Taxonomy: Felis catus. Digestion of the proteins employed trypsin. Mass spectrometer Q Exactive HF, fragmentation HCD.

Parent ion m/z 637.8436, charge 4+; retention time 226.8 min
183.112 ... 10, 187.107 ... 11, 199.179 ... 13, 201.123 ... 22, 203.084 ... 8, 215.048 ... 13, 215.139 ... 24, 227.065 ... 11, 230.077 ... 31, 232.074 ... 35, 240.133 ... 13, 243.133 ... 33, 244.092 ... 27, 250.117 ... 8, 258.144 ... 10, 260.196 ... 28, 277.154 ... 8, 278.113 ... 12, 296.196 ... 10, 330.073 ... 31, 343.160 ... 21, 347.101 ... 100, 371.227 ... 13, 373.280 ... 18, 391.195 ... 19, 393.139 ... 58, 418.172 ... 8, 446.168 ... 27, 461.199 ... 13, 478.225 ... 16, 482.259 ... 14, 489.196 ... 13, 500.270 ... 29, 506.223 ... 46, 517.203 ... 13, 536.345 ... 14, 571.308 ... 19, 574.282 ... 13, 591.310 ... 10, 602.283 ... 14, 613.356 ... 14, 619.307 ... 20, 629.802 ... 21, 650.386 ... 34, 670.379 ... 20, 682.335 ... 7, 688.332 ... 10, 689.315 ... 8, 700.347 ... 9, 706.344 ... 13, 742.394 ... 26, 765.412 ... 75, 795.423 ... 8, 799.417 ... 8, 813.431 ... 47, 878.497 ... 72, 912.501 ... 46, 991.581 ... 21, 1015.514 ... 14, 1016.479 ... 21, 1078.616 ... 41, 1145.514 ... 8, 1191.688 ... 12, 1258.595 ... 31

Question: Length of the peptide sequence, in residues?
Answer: Residues: 22.

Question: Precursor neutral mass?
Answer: The calculation (m/z − 1.00728) × 4 returns 2547.345 Da.

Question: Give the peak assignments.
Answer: y2 +IK at 260.20 | y3 +L at 373.28 | y4 +Y at 536.35 | y5 +N at 650.39 | y6 +D at 765.41 | y7 +L at 878.50 | y8 +L at 991.58 | y9 +S at 1078.62 | y10 +L at 1191.69 | b2 +IE at 243.13 | b3 +K at 371.23 | b4 +E at 500.27 | b5 +L at 613.36 | b6 +E at 742.39 | b7 +A at 813.43 | b8 +V at 912.50 | b9 +C at 1015.51 | b11 +QD at 1258.60 | b11^2 at 629.80 | b4-H2O at 482.26 | b7-H2O at 795.42 | a2 at 215.14 | int LS-H2O at 183.11 | int LS at 201.12 | int VC at 203.08 | int DN at 230.08 | int CQ at 232.07 | int EK-H2O at 240.13 | int QD at 244.09 | int NY-CO at 250.12 | int EK at 258.14 | int YL at 277.15 | int NY at 278.11 | int QDV at 343.16 | int CQD at 347.10 | int NYL at 391.20 | int DNY at 393.14 | int VCQD at 446.17 | int LDNY at 506.22

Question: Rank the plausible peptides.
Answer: IEKELEAVCQDVLSLLDNYLIK (prob. 0.99)

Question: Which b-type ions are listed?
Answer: b2, b3, b4, b5, b6, b7, b8, b9 and b11.

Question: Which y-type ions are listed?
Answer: y2, y3, y4, y5, y6, y7, y8, y9 and y10.

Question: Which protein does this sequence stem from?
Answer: 14-3-3 domain-containing protein (YWHAG, A0ABI7WEA2), residues 89 to 110.